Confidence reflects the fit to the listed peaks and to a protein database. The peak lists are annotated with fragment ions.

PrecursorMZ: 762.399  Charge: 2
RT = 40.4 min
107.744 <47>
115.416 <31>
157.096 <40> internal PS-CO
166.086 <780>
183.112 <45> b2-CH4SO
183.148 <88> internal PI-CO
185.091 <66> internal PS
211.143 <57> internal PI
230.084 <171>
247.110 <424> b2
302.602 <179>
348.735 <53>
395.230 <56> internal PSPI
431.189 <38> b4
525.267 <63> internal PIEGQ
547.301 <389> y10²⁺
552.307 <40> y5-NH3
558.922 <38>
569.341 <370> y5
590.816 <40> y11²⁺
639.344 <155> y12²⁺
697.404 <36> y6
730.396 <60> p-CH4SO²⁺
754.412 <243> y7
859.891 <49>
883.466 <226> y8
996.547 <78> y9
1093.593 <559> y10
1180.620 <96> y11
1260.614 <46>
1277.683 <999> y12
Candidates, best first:
1) VM(+15.99)PSPIEGQPPSLR	0.99
Modified residues: oxidation on M2 | Intensity explained: 75% | Cleavages seen: 8 of 13 | Protein's organism: Aspergillus brasiliensis

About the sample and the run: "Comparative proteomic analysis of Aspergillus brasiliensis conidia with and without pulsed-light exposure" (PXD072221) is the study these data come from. Taxon: Aspergillus brasiliensis CBS 101740. The sample: strain: CBS 101740; material: conidia; treatment: untreated control; dose: 0 J/cm2. The digesting enzyme was trypsin. The mass spectrometer used for acquisition was Q Exactive HF.